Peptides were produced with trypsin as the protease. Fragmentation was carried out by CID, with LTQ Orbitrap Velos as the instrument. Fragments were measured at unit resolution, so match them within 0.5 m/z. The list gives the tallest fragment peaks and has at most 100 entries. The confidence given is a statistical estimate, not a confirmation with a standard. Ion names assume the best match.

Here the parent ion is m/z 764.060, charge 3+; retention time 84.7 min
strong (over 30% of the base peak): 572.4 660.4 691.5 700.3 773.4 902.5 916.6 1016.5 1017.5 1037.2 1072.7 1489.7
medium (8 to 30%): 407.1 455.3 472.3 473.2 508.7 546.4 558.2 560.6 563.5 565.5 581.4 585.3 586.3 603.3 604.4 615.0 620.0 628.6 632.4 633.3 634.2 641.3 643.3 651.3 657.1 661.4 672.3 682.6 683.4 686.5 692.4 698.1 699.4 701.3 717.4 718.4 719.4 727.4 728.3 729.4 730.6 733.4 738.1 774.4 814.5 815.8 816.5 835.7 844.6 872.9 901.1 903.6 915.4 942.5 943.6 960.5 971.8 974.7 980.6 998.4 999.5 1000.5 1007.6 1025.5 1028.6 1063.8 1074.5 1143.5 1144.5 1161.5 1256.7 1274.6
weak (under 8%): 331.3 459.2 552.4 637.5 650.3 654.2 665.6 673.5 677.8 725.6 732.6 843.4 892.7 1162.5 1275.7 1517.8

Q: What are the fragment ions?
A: 660.4 [y6] | 1016.5 [y9] | 1037.2 [b18^2+] | 1072.7 [b19^2+] | 773.4 [y7] | 572.4 [b10-18^2+] | 902.5 [y8] | 700.3 [b6-17] | 916.6 [b16^2+] | 1017.5 [y9 isotope] | 546.4 [y5] | 844.6 [y15^2+] | 999.5 [y9-17] | 815.8 [b14^2+] | 661.4 [y6 isotope] | 1143.5 [b10-18] | 1274.6 [b11] | 1144.5 [b10-18 isotope] | 581.4 [b10^2+] | 643.3 [y6-17] | 980.6 [b17^2+] | 774.4 [y7 isotope] | 901.1 [y16^2+] | 603.3 [b5] | 585.3 [b5-18] | 903.6 [y8 isotope] | 717.4 [b6] | 974.7 [y17^2+] | 472.3 [b4-18] | 1161.5 [b10] | 872.9 [b15^2+] | 1074.5 [b9] | 699.4 [b6-18] | 701.3 [b6-17 isotope] | 1256.7 [b11-18] | 960.5 [b8] | 942.5 [b8-18] | 565.5 [y10^2+] | 1000.5 [y9-17 isotope] | 1275.7 [b11 isotope] | 1162.5 [b10 isotope] | 459.2 [y4] | 1517.8 [b13] | 331.3 [y3]

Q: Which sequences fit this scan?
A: QITFLNNENSLNEINSQIAK 99%

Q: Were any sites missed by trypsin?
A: No missed cleavages.

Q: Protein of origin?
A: DUF31 domain-containing protein (mhp244, Q601F8, Mesomycoplasma hyopneumoniae), residues 123 to 142.

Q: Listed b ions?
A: b5, b6, b8, b9, b10, b11, b13, b14, b15, b16, b17, b18 and b19.

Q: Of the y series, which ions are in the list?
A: y3, y4, y5, y6, y7, y8, y9, y10, y15, y16 and y17.